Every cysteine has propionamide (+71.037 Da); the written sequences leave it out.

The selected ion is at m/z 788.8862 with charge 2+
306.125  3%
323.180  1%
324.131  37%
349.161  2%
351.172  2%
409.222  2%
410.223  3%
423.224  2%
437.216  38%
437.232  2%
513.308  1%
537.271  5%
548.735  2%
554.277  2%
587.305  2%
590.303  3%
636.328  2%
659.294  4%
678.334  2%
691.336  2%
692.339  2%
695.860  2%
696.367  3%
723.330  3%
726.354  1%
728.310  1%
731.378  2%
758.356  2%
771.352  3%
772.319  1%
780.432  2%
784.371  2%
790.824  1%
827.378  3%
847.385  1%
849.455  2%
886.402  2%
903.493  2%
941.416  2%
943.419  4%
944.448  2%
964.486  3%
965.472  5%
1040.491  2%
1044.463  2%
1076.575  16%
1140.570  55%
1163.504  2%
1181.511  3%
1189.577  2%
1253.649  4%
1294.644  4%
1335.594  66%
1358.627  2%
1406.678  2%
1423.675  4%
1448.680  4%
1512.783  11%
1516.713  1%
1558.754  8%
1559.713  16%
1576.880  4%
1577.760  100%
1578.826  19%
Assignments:
mz,ion
351.172,y3
587.305,y5
944.448,y8
1140.570,y10
1253.649,y11
695.860,y12 2+
731.378,y13 2+
324.131,b3
437.216,b4
827.378,y7-H2O
1076.575,y10-CH4SO
306.125,b3-H2O
678.334,b12-H2O 2+
409.222,a4
691.336,int. PVVEEH
Possible sequences:
#1 DAHIPVVEEHVM[Oxidation]GK, 90%
Error: -8.7 ppm
Intensity explained: 35%
Bonds covered: 7 of 13
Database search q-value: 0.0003
Source protein: Microtubule-associated protein 2 (MAP2, P11137)
Protein positions: 393-406
Protein's organism: Homo sapiens
Precursor neutral mass: 1575.758 Da
Residues whose order the peaks leave open: P5-V6, V7-E9, H10-V11, M12-K14
Likely also present: ELPGHTGYLSCCR, charge 2, m/z 789.36; its peaks: b7 692.339, y5 723.330, y8 1044.463, y9 1181.511, y11 1335.594, y12 1448.680

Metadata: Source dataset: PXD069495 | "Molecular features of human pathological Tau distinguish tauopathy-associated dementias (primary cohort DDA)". Sampled organism(s): Homo sapiens. Conditions of this sample: material: cerebral cortex; clinical group: chronic traumatic encephalopathy; extract: sarkosyl-insoluble fraction. Digestion was done with trypsin. The instrument in this experiment was timsTOF Pro.